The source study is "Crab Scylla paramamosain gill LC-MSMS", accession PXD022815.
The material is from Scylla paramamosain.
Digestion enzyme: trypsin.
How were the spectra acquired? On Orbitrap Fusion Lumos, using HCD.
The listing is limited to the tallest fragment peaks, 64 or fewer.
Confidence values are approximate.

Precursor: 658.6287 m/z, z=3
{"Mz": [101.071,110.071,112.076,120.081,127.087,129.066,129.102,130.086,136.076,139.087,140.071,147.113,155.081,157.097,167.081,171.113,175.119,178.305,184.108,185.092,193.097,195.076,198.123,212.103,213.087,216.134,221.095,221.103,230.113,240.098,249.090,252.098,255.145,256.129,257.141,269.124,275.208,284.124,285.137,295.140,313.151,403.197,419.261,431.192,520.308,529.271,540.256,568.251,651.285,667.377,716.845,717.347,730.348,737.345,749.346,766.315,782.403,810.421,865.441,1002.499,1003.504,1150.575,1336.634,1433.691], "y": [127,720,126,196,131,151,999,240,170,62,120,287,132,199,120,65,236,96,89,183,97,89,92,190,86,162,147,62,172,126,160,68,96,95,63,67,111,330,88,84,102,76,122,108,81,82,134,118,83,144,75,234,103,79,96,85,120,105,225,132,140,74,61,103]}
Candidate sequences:
  M[Oxidation]TQTPGEFHM[Oxidation]DFTGSKK	90%
PTMs: oxidation on M1 and oxidation on M10
Elemental formula: C84H128N22O29S2
Error: -0.8 ppm
Intensity explained: 51%
Measured neutral mass: 1972.864 Da
Stretches of unproven order: M1-T2, Q3-M10, G14-S15
Fragment ions: {"147.113": "y1", "275.208": "y2", "419.261": "y4", "520.308": "y5", "667.377": "y6", "782.403": "y7", "249.090": "b2", "129.102": "y1-H2O", "130.086": "y1-NH3", "865.441": "y8-CH4SO", "1002.499": "y9-CH4SO", "185.092": "b2-CH4SO", "313.151": "b3-CH4SO", "221.095": "a2", "256.129": "int TPG", "284.124": "int PGE", "431.192": "int PGEF", "568.251": "int PGEFH", "101.071": "imm. Q", "110.071": "imm. H", "120.081": "imm. F", "1003.504": "y9-CH4SO M+1"}